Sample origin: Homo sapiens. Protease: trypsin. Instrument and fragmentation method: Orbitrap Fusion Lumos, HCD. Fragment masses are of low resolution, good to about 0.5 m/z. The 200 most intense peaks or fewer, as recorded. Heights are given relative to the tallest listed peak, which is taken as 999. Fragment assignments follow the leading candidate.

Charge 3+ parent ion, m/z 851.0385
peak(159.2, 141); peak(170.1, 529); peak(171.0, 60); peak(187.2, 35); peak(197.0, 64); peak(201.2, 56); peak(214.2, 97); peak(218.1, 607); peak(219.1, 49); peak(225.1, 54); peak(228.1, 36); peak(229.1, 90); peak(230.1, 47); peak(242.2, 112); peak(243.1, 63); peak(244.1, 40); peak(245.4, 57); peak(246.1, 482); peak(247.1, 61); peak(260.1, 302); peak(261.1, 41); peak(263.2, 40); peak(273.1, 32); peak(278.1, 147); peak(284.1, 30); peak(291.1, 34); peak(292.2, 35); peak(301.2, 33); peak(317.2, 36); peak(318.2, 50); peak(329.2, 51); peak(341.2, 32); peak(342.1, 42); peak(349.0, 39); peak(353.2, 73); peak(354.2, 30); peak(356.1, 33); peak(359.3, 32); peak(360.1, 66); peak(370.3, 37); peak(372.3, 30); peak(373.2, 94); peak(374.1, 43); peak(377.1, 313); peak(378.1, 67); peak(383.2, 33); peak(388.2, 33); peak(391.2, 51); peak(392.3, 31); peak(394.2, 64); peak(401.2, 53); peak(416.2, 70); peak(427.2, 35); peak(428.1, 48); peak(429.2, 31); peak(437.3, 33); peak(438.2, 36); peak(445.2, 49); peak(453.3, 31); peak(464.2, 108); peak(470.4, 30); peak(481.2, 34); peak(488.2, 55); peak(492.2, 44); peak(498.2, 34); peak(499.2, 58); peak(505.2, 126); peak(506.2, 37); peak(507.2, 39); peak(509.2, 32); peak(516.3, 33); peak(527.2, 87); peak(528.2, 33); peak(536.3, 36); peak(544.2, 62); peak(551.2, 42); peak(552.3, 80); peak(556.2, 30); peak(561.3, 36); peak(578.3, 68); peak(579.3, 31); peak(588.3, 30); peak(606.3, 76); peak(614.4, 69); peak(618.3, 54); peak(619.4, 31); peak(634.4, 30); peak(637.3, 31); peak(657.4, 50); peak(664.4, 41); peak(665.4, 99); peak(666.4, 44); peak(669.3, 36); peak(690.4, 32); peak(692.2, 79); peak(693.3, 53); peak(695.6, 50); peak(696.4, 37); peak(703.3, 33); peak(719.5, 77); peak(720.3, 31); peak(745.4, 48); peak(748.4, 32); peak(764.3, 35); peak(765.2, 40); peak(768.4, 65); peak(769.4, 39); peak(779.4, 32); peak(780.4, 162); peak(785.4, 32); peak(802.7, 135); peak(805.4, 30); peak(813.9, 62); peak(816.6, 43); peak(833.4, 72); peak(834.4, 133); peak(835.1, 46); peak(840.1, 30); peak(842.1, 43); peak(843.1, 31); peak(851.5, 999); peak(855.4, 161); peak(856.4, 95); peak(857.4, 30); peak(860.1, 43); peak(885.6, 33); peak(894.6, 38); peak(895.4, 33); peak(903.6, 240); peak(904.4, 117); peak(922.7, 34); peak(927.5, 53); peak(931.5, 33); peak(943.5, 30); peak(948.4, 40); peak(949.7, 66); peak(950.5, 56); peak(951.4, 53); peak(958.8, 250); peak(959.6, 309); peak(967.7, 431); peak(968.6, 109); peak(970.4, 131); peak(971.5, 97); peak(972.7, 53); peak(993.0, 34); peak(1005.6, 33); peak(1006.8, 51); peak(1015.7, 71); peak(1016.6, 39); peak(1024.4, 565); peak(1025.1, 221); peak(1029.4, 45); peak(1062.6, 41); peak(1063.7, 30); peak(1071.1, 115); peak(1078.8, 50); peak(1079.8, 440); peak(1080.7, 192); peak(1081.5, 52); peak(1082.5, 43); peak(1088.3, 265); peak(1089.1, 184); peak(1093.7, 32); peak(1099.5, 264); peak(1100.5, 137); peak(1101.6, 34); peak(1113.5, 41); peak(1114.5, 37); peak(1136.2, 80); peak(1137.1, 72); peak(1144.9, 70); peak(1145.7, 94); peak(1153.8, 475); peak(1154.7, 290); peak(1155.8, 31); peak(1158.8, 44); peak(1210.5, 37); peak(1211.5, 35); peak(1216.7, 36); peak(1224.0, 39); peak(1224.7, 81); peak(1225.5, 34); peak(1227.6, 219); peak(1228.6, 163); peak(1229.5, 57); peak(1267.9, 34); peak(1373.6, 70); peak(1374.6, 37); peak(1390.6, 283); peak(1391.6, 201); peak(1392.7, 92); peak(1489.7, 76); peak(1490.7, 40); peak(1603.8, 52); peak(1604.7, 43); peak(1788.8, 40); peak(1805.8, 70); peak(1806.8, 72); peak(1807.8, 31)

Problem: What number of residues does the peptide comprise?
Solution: The peptide has 20 residues.

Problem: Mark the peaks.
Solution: 278.1 = y2 +MK, 464.2 = y3 +W, 578.3 = y4 +N, 692.2 = y5 +N, 855.4 = y6 +Y, 970.4 = y7 +D, 1099.5 = y8 +E, 1227.6 = y9 +K, 614.4 = y9²⁺, 1390.6 = y10 +Y, 1489.7 = y11 +V, 745.4 = y11²⁺, 1603.8 = y12 +N, 802.7 = y12²⁺, 860.1 = y13²⁺ +D, 1805.8 = y14 +S, 903.6 = y14²⁺, 967.7 = y15²⁺ +Q, 1024.4 = y16²⁺ +I, 1088.3 = y17²⁺ +Q, 1153.8 = y18²⁺ +M, 246.1 = b2 +NM, 377.1 = b3 +M, 505.2 = b4 +Q, 618.3 = b5 +I, 833.4 = b7 +QS, 948.4 = b8 +D, 1062.6 = b9 +N, 260.1 = y2-H2O, 561.3 = y4-NH3, 1373.6 = y10-NH3, 228.1 = b2-H2O, 229.1 = b2-NH3, 360.1 = b3-NH3, 488.2 = b4-NH3, 218.1 = a2, 159.2 = immonium W, 378.1 = b3 iso1, 506.2 = b4 iso1, 579.3 = y4 iso1, 856.4 = y6 iso1, 971.5 = y7 iso1, 1063.7 = b9 iso1, 1100.5 = y8 iso1, 1228.6 = y9 iso1, 1374.6 = y10-NH3 iso1, 1391.6 = y10 iso1, 1490.7 = y11 iso1, 1604.7 = y12 iso1, 1806.8 = y14 iso1

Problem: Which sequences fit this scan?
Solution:
#1 NMMQIQSDNVYKEDYNNWMK 99%